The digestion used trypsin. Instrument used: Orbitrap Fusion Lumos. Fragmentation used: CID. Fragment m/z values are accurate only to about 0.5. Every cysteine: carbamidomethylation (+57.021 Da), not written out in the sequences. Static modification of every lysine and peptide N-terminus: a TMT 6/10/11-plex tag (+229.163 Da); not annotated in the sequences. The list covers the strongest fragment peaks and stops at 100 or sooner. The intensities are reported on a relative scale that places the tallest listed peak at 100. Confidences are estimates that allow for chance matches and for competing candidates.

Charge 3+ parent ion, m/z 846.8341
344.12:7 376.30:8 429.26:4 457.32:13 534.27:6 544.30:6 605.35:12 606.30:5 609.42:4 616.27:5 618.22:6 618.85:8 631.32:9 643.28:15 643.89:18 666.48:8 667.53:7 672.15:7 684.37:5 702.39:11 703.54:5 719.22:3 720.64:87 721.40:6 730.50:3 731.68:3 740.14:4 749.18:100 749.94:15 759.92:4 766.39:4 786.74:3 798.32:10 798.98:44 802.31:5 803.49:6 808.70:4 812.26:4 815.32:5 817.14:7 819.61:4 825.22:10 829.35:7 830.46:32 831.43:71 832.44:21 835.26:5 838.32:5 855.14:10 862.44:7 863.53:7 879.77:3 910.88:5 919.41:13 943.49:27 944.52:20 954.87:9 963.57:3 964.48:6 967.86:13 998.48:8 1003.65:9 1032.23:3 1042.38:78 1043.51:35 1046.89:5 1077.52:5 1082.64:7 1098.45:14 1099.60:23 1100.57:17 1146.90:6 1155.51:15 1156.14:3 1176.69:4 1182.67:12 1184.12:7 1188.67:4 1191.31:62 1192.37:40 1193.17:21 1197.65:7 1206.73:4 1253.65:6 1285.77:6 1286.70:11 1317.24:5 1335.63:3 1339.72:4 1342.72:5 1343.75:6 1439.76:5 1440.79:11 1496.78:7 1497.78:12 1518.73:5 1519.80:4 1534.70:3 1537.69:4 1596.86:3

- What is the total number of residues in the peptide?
  A total of 19 residues.

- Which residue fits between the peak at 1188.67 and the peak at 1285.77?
  It works out to 97.10, which fits proline (P) (residue mass 97.05).

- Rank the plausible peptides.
  NISSAQIVGPGPKPEASAK
Match probability: 99%

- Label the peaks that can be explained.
  344.12 b1 | 376.30 y1 | 457.32 b2 | 534.27 y3 | 544.30 b3 | 605.35 y4 | 606.30 y4 iso1 | 631.32 b4 | 643.89 y8++ | 684.37 b5-H2O | 702.39 b5 | 703.54 b5 iso1 | 720.64 y10++ | 749.18 y11++ | 798.32 y12++ | 830.46 b6 | 831.43 y6 | 832.44 y6 iso1 | 855.14 y13++ | 919.41 y14++ | 943.49 b7 | 944.52 b7 iso1 | 954.87 y15++ | 967.86 b15++ | 998.48 y16++ | 1042.38 b8 | 1043.51 b8 iso1 | 1098.45 y18++ | 1099.60 b9 | 1100.57 b9 iso1 | 1188.67 y7 | 1253.65 b11 | 1285.77 y8 | 1342.72 y9 | 1439.76 y10 | 1496.78 y11

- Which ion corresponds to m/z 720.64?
  Peak m/z 720.64 -> y10++: the last 10 residues (PGPKPEASAK), charge 2+.

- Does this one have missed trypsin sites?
  Count: 0.

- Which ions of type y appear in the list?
  y1, y3, y4, y6, y7, y8, y9, y10, y11, y12, y13, y14, y15, y16 and y18.

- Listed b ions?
  b1, b2, b3, b4, b5, b6, b7, b8, b9, b11 and b15.